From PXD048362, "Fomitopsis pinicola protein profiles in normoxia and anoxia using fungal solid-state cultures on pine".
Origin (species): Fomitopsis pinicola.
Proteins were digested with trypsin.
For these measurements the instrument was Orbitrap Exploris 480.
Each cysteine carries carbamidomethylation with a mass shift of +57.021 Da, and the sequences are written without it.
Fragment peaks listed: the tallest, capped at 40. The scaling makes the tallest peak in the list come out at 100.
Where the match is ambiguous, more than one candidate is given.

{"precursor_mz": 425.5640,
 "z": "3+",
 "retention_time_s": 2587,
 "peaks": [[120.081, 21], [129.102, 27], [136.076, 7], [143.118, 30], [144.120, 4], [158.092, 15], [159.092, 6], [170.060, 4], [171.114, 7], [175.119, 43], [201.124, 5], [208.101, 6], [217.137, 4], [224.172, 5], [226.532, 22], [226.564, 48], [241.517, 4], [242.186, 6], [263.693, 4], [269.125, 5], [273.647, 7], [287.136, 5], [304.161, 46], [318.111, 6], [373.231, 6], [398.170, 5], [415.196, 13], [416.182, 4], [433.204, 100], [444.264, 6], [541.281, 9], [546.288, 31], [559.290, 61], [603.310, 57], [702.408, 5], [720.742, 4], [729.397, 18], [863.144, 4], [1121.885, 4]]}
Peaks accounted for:
mz,ion
143.118,int(LG-28)
144.120,int(LG-28) M+1
158.092,y1-17
171.114,int(LG)
175.119,y1
208.101,y3-18(2+)
242.186,b2
273.647,y4(2+)
287.136,y2-17
304.161,y2
318.111,int(MAD)
373.231,b3
415.196,y3-18
433.204,y3
444.264,b4
541.281,b5-18
546.288,y4
559.290,b5
603.310,y5
729.397,b7
ID: KLMADLGIEER 99%
Modified residues: none; Calculated monoisotopic mass: 1273.6700 Da; Precursor mass error: +0.1 ppm; Backbone bonds with an ion: 9 of 10; From protein: Enoyl reductase (ER) domain-containing protein (FOMPIDRAFT_1022297, S8FR83); Residues: 239-249